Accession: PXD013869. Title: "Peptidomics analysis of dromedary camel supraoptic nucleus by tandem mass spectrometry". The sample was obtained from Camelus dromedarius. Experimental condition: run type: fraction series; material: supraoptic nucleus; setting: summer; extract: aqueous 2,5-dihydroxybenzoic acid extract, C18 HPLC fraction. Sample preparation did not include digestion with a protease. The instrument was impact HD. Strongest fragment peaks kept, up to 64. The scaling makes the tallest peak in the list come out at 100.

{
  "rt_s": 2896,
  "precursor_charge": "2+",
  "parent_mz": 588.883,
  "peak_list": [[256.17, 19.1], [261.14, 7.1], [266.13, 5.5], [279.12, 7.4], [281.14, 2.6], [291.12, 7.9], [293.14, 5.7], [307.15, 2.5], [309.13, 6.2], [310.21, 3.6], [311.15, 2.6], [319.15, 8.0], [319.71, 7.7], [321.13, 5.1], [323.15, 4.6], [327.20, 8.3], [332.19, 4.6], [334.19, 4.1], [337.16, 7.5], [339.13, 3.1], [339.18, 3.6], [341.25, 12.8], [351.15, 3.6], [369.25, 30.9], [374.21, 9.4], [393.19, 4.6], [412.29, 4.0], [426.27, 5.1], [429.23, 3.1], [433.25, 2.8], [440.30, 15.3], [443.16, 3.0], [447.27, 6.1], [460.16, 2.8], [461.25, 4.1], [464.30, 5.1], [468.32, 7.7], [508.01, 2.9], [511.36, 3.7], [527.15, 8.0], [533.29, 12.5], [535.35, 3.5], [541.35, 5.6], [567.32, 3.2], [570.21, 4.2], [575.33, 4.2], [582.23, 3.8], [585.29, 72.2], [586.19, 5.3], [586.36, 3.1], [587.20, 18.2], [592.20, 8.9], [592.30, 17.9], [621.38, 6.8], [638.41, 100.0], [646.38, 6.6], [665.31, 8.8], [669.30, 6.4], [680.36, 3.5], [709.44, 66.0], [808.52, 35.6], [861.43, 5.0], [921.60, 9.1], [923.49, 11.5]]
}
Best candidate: GVVLVAPPLRVG (good)
Molecular formula: C55H97N15O13; Bond coverage: 5 of 11; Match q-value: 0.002; Protein match: U6 snRNA-associated Sm-like protein LSm3 (LSM3, A0A5N4CYV9); Neutral mass: 1175.751 Da
Fragment annotation:
541.35 y_5
638.41 y_6
319.71 y_6^2
709.44 y_7
808.52 y_8
921.60 y_9
256.17 b_3
369.25 b_4
468.32 b_5
621.38 y_6-NH3
464.30 internal PPLR